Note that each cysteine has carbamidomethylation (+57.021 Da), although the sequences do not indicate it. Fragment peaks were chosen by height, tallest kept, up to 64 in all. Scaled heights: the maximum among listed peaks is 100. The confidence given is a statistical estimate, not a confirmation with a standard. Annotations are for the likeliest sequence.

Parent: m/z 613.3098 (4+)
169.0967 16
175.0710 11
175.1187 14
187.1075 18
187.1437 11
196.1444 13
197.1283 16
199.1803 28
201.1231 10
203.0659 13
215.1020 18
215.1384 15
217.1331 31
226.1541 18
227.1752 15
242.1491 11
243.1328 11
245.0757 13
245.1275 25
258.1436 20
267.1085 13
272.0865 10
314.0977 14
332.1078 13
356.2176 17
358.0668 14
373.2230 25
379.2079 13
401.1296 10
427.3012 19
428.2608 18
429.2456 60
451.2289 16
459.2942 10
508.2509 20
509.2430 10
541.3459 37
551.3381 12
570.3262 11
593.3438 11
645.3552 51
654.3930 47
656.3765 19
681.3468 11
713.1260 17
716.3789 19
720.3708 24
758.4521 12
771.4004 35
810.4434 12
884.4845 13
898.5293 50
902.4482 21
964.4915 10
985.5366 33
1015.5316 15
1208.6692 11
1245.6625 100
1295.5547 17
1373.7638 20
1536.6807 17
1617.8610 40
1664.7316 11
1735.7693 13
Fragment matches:
y11 1245.6625
y4 429.2456
y8 898.5293
y6 654.3930
y14 1617.8610
y9 985.5366
int. PFK 373.2230
int. PFKPYS 720.3708
y12 1373.7638
b2 215.1020
a2 187.1075
int. SDE-H2O 314.0977
int. SDE 332.1078
Likeliest peptide: VDSSDESIPFKPYSPFPKPQGK
Reliability: fairly high
Mods: none
Chemical formula: C113H168N26O35
Theoretical neutral mass: 2449.2165 Da
Explained intensity: 36%
Bond coverage: 8 of 21
From protein: Putative nadh-plastoquinone oxidoreductase (G4V5Q1)
Residues: 32-53
Taxon: Schistosoma mansoni
Residues whose order the peaks leave open: V1-D2, S3-I8, P9-F10, P12-Y13, P15-F16, P17-K18, P19-K22

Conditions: The origin of the sample is Schistosoma mansoni. Recorded for this sample: material: male posterior third (back end); time: adult, 45 days after mouse infection; sex: male. The proteins had been digested by trypsin.